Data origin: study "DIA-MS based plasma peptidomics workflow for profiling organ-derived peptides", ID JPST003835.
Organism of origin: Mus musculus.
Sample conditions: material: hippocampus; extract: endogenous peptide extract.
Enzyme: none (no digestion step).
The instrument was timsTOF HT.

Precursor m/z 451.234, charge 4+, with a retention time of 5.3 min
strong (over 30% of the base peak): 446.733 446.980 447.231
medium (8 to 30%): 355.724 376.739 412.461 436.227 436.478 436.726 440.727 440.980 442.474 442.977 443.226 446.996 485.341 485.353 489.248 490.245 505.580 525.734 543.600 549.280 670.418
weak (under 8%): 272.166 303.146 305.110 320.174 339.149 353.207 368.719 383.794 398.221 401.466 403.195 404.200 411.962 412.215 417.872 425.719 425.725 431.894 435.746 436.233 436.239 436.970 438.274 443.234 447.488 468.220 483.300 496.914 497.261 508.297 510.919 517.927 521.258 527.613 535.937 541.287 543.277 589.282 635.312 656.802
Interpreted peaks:
y6++: 376.739
y11++: 635.312
b2: 320.174
b8++: 468.220
b9++: 525.734
b13+++: 510.919
b14+++: 543.277
y4-NH3: 508.297
b2-NH3: 303.146
precursor-H2O++++: 446.733
precursor-NH3++++: 446.980
precursor-NH3++++ isotope: 447.231
Leading candidate: YRGRGSEEDRAPRPR (prob. 0.90)
Theoretical neutral mass: 1800.9092 Da; Intensity explained: 42%; Backbone bonds with an ion: 6 of 14; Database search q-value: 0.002; Protein: Secretogranin-1 (Chgb, P16014); Position in protein: 360-374; Order not shown by the fragments: Y1-R2, G3-R4, G5-E8, R10-R13